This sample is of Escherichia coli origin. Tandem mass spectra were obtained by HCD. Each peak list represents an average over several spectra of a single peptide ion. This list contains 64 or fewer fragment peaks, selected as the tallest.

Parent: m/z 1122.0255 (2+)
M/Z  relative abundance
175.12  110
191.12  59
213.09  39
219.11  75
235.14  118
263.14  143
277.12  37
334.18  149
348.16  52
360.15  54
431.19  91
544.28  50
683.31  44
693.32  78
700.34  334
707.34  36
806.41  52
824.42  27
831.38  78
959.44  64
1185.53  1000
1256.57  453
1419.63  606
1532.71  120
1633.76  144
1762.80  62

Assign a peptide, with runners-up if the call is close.
YVAFETIYAPEQMPGQQDR
Probability: 99%

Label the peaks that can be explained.
175.12: y1
191.12: int. AF-CO
219.11: int. AF
235.14: a2
263.14: b2
277.12: int. FE
334.18: b3
348.16: int. AFE
683.31: y6-NH3
693.32: b6-H2O
700.34: y6
806.41: b7-H2O
824.42: b7
831.38: y7
959.44: y8
1185.53: y10
1256.57: y11
1419.63: y12
1532.71: y13
1633.76: y14
1762.80: y15

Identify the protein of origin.
Protein-methionine-sulfoxide reductase catalytic subunit MsrP (msrP, P76342), residues 176 to 194.

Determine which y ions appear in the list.
y1, y6, y7, y8, y10, y11, y12, y13, y14 and y15.